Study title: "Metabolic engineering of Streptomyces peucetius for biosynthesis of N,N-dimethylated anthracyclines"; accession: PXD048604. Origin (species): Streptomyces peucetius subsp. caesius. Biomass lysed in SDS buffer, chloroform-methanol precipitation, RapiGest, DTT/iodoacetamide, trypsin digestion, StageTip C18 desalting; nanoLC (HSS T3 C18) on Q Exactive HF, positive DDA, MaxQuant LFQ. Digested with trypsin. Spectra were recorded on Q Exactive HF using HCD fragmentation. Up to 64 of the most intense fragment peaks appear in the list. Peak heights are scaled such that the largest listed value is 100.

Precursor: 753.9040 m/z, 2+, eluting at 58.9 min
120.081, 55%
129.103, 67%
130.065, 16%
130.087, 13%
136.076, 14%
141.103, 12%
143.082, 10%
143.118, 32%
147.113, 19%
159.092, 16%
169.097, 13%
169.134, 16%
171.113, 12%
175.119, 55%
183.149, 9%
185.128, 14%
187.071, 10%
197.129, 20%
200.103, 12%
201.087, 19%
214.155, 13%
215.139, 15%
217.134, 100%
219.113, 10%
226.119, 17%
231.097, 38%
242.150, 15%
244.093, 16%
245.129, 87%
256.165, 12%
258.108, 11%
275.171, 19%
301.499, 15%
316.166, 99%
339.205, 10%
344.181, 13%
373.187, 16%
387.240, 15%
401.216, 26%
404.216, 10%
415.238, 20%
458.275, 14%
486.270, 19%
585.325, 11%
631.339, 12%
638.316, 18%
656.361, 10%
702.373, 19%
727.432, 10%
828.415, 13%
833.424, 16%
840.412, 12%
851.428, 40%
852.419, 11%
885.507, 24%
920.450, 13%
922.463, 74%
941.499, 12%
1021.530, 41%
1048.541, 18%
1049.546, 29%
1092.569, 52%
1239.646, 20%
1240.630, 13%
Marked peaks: Imm-F (120.081); y(1)-H2O (129.103); y(1)-NH3 (130.087); a(2) (143.118); y(1) (147.113); b(2) (171.113); int AVA (242.150); int EGA (258.108); y(3) (275.171); int PFA (316.166); a(4) (387.240); y(4) (404.216); b(4) (415.238); a(5) (458.275); b(5) (486.270); y(6) (638.316); y(8)-H2O (833.424); y(8) (851.428); y(9) (922.463); y(10) (1021.530); y(11) (1092.569); y(12) (1239.646)
Ranking:
1. GIPFAVAVNSFEGAK | very strong
Molecular formula: C70H107N17O20; Theoretical neutral mass: 1505.7878 Da; Precursor mass error: +3.7 ppm; Bond coverage: 10 of 14; Source protein: ATP/GTP-binding protein (OGH68_05685, A0ABY6I204); Residues: 132-146; Observed mass: 1505.793 Da